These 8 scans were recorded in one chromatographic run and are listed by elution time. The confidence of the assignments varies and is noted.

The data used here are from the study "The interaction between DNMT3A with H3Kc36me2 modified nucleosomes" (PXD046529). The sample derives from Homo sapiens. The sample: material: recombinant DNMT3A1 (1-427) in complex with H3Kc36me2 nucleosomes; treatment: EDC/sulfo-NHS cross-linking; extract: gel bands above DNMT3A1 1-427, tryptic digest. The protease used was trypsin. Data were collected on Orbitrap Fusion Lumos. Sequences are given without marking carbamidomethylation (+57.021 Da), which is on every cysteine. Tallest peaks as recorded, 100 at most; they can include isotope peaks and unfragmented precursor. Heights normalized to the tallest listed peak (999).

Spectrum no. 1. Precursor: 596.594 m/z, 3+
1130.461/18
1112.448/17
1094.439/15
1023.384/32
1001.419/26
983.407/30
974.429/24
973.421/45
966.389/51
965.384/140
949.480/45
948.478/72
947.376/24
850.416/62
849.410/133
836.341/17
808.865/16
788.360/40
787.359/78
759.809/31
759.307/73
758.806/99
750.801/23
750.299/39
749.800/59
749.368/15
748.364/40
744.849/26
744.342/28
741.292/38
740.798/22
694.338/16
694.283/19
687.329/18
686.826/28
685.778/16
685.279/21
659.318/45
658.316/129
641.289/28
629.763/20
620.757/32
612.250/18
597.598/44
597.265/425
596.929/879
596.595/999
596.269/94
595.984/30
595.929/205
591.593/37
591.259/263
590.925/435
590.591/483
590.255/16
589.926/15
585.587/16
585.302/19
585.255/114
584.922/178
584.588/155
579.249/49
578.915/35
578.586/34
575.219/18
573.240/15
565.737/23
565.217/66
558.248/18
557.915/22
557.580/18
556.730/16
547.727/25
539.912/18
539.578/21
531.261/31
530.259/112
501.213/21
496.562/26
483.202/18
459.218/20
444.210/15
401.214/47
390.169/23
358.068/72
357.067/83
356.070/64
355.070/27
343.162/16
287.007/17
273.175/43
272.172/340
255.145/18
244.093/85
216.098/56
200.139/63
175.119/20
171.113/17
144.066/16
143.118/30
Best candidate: (+42.01)-EEDRKDGEEQEEPR (good, 90%)
PTMs: acetylation on the N-terminus | Molecular formula: C70H110N22O33 | Bonds covered: 10 of 13 | Species: Homo sapiens | Observed mass: 1786.760 Da
Fragment matches:
* 596.595 = parent+++
* 596.929 = parent+++ 13C
* 590.591 = parent-H2O+++
* 590.925 = parent-H2O+++ 13C
* 597.265 = parent+++ 13C2
* 272.172 = y2+
* 591.259 = parent-H2O+++ 13C2
* 658.316 = y5+
* 530.259 = y4+
* 758.806 = b12++
* 787.359 = y6+
* 759.307 = b12++ 13C
* 749.800 = b12-H2O++
* 401.214 = y3+
* 973.421 = y8+
* 659.318 = y5+ 13C
* 597.598 = parent+++ 13C3
* 273.175 = y2+ 13C
* 788.360 = y6+ 13C
* 750.299 = b12-H2O++ 13C
* 591.593 = parent-H2O+++ 13C3
* 620.757 = b10-H2O++
* 531.261 = y4+ 13C
* 759.809 = b12++ 13C2
* 983.407 = b8-H2O+
* 744.342 = y12++
* 641.289 = y5-NH3+
* 686.826 = y11++
* 1001.419 = b8+
* 744.849 = y12++ 13C
* 496.562 = y12+++
* 974.429 = y8+ 13C
* 750.801 = b12-H2O++ 13C2
* 565.737 = b9++
* 685.279 = b11-H2O++
* 539.578 = y13+++
* 501.213 = b8++
* 175.119 = y1+
* 629.763 = b10++
* 694.283 = b11++
* 255.145 = y2-NH3+
* 1130.461 = b9+
* 687.329 = y11++ 13C
* 539.912 = y13+++ 13C
* 1112.448 = b9-H2O+
* 556.730 = b9-H2O++
* 808.865 = y13++
* 685.778 = b11-H2O++ 13C
* 144.066 = a1+

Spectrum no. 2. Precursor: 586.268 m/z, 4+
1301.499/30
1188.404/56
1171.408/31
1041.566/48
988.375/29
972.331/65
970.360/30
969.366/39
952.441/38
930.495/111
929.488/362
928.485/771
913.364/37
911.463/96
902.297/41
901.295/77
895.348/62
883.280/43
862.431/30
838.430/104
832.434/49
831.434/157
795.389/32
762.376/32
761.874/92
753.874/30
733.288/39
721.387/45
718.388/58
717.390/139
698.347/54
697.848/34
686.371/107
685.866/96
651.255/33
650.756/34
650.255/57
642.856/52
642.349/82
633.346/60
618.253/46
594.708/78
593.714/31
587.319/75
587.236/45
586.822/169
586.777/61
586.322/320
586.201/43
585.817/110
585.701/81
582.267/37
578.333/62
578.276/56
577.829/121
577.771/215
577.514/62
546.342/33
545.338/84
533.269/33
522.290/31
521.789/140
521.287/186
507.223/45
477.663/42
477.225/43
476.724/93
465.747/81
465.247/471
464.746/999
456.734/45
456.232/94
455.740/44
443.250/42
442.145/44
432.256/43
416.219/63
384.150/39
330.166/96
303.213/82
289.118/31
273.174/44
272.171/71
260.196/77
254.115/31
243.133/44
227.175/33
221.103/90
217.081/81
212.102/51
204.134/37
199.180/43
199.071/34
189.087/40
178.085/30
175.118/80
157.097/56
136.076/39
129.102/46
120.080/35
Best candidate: SPSM(+15.99)AQDSGASELLPNGDLEKR with an aluminium ion in place of three protons (+23.958 Da); the site is not settled (good, 90%)
Species: Homo sapiens | Observed mass: 2341.043 Da
Fragment matches:
* 464.746 = y8++
* 928.485 = y8+
* 465.247 = y8++ 13C
* 929.488 = y8+ 13C
* 521.287 = y9++
* 831.434 = y7+
* 521.789 = y9++ 13C
* 717.390 = y6+
* 577.829 = y10++
* 930.495 = y8+ 13C2
* 686.371 = y12++ 13C
* 330.166 = internal SEL
* 685.866 = y12++
* 911.463 = y8-NH3+
* 456.232 = y8-NH3++
* 545.338 = y4+
* 642.349 = y11++
* 303.213 = y2+
* 217.081 = internal SE
* 465.747 = y8++ 13C2
* 175.118 = y1+
* 901.295 = b9+
* 972.331 = b10+
* 416.219 = y7++
* 578.333 = y10++ 13C
* 633.346 = y11-H2O++
* 718.388 = y6+ 13C
* 157.097 = a2+
* 1188.404 = b12+
* 642.856 = y11++ 13C
* 212.102 = internal PN
* 832.434 = y7+ 13C
* 1041.566 = y9+
* 618.253 = b6+
* 456.734 = y8-NH3++ 13C
* 721.387 = y13++
* 455.740 = y8-H2O++
* 243.133 = internal EL
* 883.280 = b9-H2O+
* 199.180 = internal LL-CO
* 432.256 = y3+
* 443.250 = internal SELL
* 902.297 = b9+ 13C
* 189.087 = internal SE-CO
* 384.150 = internal PNGD
* 199.071 = internal SE-H2O
* 546.342 = y4+ 13C
* 227.175 = internal LL
* 522.290 = y9++ 13C2
* 254.115 = b3-H2O+
* 1301.499 = b13+

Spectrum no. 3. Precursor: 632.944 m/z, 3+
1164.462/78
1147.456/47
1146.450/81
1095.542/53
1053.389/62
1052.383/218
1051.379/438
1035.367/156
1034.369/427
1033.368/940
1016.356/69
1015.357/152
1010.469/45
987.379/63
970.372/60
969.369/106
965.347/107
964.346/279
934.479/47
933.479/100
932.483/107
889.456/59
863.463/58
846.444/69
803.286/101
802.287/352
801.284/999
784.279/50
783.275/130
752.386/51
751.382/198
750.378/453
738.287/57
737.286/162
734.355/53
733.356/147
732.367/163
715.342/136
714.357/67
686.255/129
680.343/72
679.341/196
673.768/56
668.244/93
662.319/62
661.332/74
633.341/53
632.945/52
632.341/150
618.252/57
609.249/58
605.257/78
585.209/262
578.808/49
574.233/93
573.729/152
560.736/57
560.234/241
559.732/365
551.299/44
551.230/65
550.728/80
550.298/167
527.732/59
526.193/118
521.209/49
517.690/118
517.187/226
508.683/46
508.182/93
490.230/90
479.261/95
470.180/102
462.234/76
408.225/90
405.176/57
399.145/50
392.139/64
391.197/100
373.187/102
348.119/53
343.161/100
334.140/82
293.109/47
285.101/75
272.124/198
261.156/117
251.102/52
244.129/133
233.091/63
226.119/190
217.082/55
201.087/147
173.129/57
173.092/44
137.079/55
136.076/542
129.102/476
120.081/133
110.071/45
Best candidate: unknown
Observed mass: 1895.810 Da

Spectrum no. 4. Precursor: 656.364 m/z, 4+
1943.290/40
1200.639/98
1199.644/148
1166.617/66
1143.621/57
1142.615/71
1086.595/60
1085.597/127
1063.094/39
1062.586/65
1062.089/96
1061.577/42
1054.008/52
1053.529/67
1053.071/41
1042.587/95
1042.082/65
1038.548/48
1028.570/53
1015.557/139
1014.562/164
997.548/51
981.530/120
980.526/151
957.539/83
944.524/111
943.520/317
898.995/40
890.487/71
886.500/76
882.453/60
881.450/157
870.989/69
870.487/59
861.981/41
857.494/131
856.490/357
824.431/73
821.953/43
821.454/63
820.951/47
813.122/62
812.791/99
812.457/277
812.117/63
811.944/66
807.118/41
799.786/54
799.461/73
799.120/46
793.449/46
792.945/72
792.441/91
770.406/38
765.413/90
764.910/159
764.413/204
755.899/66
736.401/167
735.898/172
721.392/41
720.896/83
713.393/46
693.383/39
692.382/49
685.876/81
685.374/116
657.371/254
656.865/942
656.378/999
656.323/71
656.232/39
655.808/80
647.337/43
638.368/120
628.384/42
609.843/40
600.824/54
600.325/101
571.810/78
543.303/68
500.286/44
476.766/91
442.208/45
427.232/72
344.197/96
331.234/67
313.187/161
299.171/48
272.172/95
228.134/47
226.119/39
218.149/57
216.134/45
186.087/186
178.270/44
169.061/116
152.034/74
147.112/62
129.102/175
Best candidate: GQPSK(+42.01)PFVGVLSAGINAASPNKELAK (good, 85%)
PTMs: acetylation on K5 | Molecular formula: C117H192N32O36 | Bonds covered: 13 of 25 | Species: Escherichia coli | Observed mass: 2621.427 Da
Fragment matches:
* 186.087 = b2+
* 129.102 = y1-H2O+
* 735.898 = y15++
* 736.401 = y15++ 13C
* 169.061 = b2-NH3+
* 344.197 = internal PFV
* 1042.587 = y21++ 13C
* 792.441 = y16++
* 957.539 = y9+
* 571.810 = y11++
* 886.500 = y8+
* 792.945 = y16++ 13C
* 427.232 = internal SPNK
* 1142.615 = y11+
* 870.989 = y18++ 13C
* 331.234 = y3+
* 1042.082 = y21++
* 147.112 = y1+
* 870.487 = y18++
* 1143.621 = y11+ 13C
* 218.149 = y2+
* 1028.570 = y10+
* 692.382 = y14++
* 299.171 = internal INA
* 793.449 = y16++ 13C2
* 500.286 = internal PFVGV
* 861.981 = y18-NH3++

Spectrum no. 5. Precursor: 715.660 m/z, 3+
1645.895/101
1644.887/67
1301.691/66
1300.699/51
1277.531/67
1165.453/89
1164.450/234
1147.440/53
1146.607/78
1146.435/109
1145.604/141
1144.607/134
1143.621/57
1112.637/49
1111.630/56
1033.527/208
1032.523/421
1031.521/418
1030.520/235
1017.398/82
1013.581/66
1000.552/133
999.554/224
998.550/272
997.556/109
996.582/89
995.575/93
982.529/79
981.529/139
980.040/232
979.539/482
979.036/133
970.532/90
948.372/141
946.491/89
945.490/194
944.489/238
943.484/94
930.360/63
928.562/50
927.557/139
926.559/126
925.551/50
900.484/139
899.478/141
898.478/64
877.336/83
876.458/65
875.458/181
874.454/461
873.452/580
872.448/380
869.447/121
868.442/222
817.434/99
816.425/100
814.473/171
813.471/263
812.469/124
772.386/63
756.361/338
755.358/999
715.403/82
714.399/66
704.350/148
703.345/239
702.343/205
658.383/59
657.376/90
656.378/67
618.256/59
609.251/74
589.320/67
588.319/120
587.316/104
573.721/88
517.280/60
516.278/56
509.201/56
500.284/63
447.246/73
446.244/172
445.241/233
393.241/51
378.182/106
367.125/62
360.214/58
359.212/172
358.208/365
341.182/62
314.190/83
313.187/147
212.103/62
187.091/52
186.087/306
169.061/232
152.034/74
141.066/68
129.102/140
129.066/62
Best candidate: SPSM(+15.99)AQDSGASELLPN(-17.03)GDLEK (fair, 70%)
Observed mass: 2143.958 Da
Fragment matches:
* 755.358 = y7+
* 756.361 = y7+ 13C
* 1164.450 = b12+
* 868.442 = y8+
* 948.372 = b10+
* 129.102 = y1-H2O+
* 981.529 = y9+
* 869.447 = y8+ 13C
* 1146.435 = b12-H2O+
* 378.182 = y7++
* 1165.453 = b12+ 13C
* 877.336 = b9+
* 1017.398 = b11-H2O+
* 982.529 = y9+ 13C
* 609.251 = internal PN(-17.03)GDLE
* 1277.531 = b13+
* 930.360 = b10-H2O+
* 367.125 = internal PN(-17.03)GD
* 618.256 = b6+
* 1147.440 = b12-H2O+ 13C

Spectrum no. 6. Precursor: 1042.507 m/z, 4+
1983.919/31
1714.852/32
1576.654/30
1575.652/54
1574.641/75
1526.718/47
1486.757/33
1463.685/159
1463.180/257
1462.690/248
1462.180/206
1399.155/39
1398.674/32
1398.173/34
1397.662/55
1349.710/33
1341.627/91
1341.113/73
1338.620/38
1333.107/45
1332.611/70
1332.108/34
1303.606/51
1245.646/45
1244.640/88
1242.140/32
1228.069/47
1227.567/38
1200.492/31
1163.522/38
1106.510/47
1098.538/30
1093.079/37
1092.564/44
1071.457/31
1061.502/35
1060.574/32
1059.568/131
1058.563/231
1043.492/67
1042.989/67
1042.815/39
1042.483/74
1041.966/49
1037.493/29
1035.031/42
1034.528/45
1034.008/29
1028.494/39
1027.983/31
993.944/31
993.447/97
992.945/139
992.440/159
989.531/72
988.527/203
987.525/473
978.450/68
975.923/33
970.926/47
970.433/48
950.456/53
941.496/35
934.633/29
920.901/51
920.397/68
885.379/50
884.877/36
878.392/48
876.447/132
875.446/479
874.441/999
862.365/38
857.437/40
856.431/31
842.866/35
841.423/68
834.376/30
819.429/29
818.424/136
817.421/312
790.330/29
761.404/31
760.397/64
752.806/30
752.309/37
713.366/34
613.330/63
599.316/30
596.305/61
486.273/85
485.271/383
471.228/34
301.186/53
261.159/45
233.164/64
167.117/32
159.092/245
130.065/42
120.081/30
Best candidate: unassigned
Observed mass: 4165.999 Da

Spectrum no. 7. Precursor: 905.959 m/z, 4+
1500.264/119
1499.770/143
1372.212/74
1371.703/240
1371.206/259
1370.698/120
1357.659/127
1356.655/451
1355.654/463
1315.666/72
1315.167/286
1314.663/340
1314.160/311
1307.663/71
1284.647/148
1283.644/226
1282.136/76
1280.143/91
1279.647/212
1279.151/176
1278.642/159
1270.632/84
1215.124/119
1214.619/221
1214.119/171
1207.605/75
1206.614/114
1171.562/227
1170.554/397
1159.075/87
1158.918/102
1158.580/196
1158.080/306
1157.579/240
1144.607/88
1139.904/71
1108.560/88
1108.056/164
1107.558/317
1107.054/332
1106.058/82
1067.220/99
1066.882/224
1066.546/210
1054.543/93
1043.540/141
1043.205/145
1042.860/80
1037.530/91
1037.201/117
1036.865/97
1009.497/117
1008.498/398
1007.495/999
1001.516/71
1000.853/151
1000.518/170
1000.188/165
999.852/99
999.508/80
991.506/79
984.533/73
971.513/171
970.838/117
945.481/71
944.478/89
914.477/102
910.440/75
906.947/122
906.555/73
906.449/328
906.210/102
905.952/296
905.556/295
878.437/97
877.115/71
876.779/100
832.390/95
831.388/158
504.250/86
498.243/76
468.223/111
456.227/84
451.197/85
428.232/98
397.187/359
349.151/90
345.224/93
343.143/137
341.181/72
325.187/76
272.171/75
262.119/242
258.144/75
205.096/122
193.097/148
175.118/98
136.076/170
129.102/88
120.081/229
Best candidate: FGGYAQSGLLAEITPDKAFQDKLYPFTW(+15.99)DAVR (fair, 70%)
Observed mass: 3619.807 Da
Fragment matches:
* 1007.495 = y8+
* 1008.498 = y8+ 13C
* 1170.554 = y9+
* 1314.663 = y22++ 13C
* 1107.054 = y18++
* 1107.558 = y18++ 13C
* 1314.160 = y22++
* 1158.080 = y19++ 13C
* 905.952 = parent++++
* 1315.167 = y22++ 13C2
* 1371.206 = y23++ 13C
* 262.119 = b3+
* 1157.579 = y19++
* 1371.703 = y23++ 13C2
* 120.081 = imm(F)
* 1171.562 = y9+ 13C
* 1283.644 = y10+
* 1214.619 = y20++ 13C
* 1279.647 = y21++ 13C2
* 1158.580 = y19++ 13C2
* 1279.151 = y21++ 13C
* 1214.119 = y20++
* 136.076 = imm(Y)
* 1108.056 = y18++ 13C2
* 1278.642 = y21++
* 1284.647 = y10+ 13C
* 205.096 = b2+
* 1370.698 = y23++
* 1215.124 = y20++ 13C2
* 1009.497 = y8+ 13C2
* 970.838 = y25+++
* 906.210 = parent++++ 13C
* 175.118 = y1+
* 345.224 = y3+
* 1280.143 = y21++ 13C3
* 349.151 = internal GGYA
* 1108.560 = y18++ 13C3
* 1159.075 = y19++ 13C3
* 504.250 = y8++
* 451.197 = internal FTW(+15.99)
* 1207.605 = parent+++
* 258.144 = internal SGL
* 910.440 = y7+
* 1372.212 = y23++ 13C3
* 341.181 = internal PDK
* 1315.666 = y22++ 13C3
* 1307.663 = b13+

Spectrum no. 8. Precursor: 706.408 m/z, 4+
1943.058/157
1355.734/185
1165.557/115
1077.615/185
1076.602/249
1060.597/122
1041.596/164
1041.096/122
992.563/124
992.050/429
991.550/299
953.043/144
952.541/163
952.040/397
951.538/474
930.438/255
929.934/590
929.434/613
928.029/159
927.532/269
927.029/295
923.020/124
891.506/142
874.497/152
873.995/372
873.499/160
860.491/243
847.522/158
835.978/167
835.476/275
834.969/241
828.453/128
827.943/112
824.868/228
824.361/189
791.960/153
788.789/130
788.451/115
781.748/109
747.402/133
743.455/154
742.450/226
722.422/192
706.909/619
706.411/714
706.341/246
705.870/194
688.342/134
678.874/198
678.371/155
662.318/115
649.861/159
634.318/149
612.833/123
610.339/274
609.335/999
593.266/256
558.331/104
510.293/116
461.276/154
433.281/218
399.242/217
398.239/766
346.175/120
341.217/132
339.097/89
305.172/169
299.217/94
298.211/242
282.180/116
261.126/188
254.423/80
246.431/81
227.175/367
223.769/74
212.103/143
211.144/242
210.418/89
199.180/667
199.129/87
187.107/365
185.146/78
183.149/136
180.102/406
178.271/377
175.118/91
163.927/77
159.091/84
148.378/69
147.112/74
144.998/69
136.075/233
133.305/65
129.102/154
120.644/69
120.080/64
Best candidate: no confident match
Observed mass: 2821.603 Da